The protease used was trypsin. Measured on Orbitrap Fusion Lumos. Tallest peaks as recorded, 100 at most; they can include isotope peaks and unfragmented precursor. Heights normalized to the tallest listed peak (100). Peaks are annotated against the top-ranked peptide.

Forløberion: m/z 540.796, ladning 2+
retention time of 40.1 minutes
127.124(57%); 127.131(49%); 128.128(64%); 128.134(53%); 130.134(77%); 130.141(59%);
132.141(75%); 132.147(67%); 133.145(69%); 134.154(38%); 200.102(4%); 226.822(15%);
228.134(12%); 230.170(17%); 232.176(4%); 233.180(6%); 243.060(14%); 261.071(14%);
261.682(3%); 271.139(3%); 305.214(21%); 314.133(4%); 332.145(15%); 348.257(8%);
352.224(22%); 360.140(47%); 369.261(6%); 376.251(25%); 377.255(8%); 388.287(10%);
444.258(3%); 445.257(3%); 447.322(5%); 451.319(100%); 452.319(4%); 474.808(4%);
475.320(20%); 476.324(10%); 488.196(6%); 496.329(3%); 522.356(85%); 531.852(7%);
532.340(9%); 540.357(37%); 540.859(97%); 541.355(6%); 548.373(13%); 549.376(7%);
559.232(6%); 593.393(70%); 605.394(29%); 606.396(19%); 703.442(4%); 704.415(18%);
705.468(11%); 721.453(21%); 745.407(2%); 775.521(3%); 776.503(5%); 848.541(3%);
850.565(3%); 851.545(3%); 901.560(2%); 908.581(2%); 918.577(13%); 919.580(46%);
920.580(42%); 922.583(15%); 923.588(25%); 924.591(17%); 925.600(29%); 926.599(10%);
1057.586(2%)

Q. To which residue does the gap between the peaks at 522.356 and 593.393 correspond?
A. The distance between the peaks is 71.037, which fits the residue mass of alanine (A), 71.037.

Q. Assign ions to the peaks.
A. 451.319 (y1) | 522.356 (y2) | 593.393 (y3) | 721.453 (y4) | 360.140 (b3) | 488.196 (b4) | 559.232 (b5) | 703.442 (y4-H2O) | 332.145 (a3) | 200.102 (internal QA) | 271.139 (internal QAA) | 305.214 (whole tag) | 127.124 (tag reporter) | 127.131 (tag reporter) | 128.128 (tag reporter) | 128.134 (tag reporter) | 130.134 (tag reporter) | 130.141 (tag reporter) | 132.141 (tag reporter) | 132.147 (tag reporter) | 133.145 (tag reporter) | 134.154 (tag reporter) | 452.319 (y1 M+1)

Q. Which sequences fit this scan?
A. EETQAAK(tmtpro)
Conf.: 0.85
Close rivals: none in contention